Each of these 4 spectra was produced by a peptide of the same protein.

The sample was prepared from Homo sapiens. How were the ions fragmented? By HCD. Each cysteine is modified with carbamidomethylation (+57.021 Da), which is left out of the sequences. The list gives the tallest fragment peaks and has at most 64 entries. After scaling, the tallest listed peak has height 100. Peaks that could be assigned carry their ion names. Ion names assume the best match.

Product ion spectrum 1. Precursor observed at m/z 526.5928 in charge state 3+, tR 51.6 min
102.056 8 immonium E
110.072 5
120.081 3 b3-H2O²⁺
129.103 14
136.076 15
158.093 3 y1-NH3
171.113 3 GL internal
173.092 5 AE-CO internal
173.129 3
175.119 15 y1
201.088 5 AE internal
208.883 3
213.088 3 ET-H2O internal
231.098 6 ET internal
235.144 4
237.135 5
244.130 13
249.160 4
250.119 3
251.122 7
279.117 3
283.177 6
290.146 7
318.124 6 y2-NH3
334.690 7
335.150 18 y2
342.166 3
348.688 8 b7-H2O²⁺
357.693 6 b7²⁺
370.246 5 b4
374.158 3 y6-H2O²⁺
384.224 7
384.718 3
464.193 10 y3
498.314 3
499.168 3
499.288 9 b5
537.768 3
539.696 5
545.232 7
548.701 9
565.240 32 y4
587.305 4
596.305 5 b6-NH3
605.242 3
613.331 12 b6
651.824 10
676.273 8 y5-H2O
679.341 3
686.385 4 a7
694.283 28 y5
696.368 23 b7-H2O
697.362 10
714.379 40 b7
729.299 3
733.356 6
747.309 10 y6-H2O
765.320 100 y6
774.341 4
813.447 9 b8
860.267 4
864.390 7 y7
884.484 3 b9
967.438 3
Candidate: KAGLENTVAETECR 0.99

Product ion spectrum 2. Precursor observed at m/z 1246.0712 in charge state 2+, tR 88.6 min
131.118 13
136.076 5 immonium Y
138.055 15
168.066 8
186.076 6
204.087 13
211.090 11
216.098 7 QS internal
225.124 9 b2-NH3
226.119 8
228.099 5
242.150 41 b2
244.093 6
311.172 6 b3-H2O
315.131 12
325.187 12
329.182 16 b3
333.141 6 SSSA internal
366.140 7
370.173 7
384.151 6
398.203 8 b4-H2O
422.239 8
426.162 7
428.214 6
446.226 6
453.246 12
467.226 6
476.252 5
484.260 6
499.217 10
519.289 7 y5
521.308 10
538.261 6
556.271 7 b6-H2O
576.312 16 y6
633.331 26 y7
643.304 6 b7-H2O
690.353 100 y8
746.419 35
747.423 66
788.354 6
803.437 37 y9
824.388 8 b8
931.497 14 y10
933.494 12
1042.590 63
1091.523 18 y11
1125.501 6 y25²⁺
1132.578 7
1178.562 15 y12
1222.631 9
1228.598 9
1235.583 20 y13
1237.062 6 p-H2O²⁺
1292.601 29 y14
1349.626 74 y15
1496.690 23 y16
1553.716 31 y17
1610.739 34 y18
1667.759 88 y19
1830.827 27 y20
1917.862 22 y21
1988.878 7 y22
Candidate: LQSSSASYGGGFGGGSCQLGGGRGVST 0.99

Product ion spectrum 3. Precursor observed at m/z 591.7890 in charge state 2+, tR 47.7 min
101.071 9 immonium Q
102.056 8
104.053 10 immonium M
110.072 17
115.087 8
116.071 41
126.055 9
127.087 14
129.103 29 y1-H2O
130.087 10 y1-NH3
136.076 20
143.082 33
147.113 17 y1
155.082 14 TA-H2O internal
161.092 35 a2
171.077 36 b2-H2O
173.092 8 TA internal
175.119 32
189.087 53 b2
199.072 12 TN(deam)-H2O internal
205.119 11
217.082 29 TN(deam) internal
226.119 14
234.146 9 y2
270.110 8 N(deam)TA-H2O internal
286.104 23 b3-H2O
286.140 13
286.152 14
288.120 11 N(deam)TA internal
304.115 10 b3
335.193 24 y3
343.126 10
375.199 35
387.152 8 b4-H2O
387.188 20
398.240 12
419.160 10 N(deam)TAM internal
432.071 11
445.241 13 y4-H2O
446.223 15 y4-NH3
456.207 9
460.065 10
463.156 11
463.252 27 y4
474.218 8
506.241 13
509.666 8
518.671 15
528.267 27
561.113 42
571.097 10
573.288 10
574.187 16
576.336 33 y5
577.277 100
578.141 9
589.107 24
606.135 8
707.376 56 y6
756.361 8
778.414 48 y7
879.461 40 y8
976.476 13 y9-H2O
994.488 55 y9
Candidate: STN(deam)TAMIQTSK 0.99

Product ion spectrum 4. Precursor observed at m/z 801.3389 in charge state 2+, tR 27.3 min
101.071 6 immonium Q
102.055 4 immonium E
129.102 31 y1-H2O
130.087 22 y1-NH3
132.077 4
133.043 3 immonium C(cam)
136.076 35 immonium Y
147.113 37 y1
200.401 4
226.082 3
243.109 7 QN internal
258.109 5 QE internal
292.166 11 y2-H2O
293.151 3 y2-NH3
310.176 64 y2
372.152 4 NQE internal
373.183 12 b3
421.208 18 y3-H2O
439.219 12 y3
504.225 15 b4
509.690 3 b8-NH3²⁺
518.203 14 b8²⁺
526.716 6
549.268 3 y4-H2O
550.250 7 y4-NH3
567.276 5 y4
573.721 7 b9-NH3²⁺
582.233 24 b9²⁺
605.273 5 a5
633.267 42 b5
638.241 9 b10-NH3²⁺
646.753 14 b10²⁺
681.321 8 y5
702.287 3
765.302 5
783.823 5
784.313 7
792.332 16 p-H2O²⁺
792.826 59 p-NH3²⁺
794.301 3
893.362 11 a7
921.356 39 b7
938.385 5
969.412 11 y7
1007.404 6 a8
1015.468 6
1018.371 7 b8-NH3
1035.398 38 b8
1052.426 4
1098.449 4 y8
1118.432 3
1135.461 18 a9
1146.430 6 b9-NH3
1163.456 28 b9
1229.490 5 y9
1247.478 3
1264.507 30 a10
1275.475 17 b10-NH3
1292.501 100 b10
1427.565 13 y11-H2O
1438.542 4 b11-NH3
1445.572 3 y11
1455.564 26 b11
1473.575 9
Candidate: RSEMECQNQEYK 0.99

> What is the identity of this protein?
Keratin, type I cytoskeletal 13 (KRT13, P13646).

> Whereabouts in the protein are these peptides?
LQSSSASYGGGFGGGSCQLGGGRGVST (5-31), STNTAMIQTSK (308-318), KAGLENTVAETECR (342-355), RSEMECQNQEYK (378-389).

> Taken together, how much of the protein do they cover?
Covered: 64 of 458 residues = 14%.